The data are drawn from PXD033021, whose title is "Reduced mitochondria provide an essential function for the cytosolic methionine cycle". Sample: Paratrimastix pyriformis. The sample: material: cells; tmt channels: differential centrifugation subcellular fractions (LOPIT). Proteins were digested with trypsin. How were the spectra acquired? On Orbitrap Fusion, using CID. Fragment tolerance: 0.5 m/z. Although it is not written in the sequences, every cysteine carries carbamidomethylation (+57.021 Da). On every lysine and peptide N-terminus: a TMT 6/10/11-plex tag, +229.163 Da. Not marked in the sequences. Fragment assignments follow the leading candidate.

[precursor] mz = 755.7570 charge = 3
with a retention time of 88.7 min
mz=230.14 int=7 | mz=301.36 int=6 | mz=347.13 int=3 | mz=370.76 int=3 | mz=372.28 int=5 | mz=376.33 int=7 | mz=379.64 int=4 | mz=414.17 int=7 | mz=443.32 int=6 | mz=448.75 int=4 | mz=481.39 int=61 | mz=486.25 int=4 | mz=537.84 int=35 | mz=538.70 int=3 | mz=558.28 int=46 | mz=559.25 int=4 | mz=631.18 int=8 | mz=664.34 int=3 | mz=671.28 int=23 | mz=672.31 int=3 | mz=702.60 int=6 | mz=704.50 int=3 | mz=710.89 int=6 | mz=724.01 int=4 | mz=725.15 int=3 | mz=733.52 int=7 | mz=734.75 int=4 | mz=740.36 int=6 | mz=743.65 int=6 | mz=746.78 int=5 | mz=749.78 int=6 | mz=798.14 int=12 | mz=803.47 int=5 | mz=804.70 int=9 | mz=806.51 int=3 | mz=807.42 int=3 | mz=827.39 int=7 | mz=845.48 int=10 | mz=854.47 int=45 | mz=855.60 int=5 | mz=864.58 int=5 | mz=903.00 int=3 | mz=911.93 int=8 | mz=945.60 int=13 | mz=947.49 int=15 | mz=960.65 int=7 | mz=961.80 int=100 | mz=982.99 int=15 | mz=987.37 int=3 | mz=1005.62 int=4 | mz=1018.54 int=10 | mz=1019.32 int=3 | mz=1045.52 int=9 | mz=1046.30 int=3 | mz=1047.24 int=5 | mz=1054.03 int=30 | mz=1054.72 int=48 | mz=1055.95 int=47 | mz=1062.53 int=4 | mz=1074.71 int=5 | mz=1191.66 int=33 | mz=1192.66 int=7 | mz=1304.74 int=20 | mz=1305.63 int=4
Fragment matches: 301.36 b(1)+; 372.28 b(2)+; 376.33 y(1)+; 443.32 b(3)+; 481.39 y(4)++; 537.84 y(5)++; 558.28 b(4)+; 559.25 b(4)+ M+1; 631.18 y(7)++; 671.28 b(5)+; 672.31 b(5)+ M+1; 710.89 y(8)++; 733.52 y(2)+; 740.36 b(6)-H2O+; 798.14 y(10)++; 845.48 b(7)+; 854.47 y(11)++; 864.58 y(3)+; 945.60 b(14)++; 947.49 y(13)++; 961.80 y(4)+; 982.99 y(14)++; 1005.62 b(8)+; 1062.53 b(9)+; 1074.71 y(5)+; 1191.66 b(10)+; 1192.66 b(10)+ M+1; 1304.74 b(11)+; 1305.63 b(11)+ M+1
Putative peptide: AAADLSSCGEIPMKK [0.99]
Modified residues: only the fixed ones | Calculated mass: 2264.2477 Da | Mass error: +0.6 ppm | Species: Paratrimastix pyriformis | Observed mass: 2264.249 Da | Order taken from the database: none